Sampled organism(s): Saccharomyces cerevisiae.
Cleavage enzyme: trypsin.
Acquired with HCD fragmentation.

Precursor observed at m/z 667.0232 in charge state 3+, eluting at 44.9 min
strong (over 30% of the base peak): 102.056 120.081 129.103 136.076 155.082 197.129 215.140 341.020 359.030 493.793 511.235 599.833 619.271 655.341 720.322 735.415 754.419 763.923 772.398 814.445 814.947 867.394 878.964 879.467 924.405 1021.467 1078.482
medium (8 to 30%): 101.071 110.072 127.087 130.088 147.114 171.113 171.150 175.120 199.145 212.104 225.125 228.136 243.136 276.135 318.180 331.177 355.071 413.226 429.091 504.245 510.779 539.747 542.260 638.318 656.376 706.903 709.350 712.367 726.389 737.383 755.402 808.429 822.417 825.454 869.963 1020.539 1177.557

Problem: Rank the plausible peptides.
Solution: ELETGGTLPDLSISRPSAR, 99%

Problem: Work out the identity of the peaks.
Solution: a1 at 102.056; y1 at 175.120; a2 at 215.140; b2-H2O at 225.125; b2 at 243.136; y9++ at 493.793; y11++ at 599.833; y12++ at 656.376; y13++ at 706.903; y14++ at 735.415; y15-NH3++ at 755.402; y15++ at 763.923; y16++ at 814.445; y16++ isotope at 814.947; y17-H2O++ at 869.963; y17++ at 878.964; y17++ isotope at 879.467

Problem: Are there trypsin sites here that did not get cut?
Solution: It has none.

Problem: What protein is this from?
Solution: Methionine--tRNA ligase, mitochondrial (MSM1, P22438), residues 211 to 229.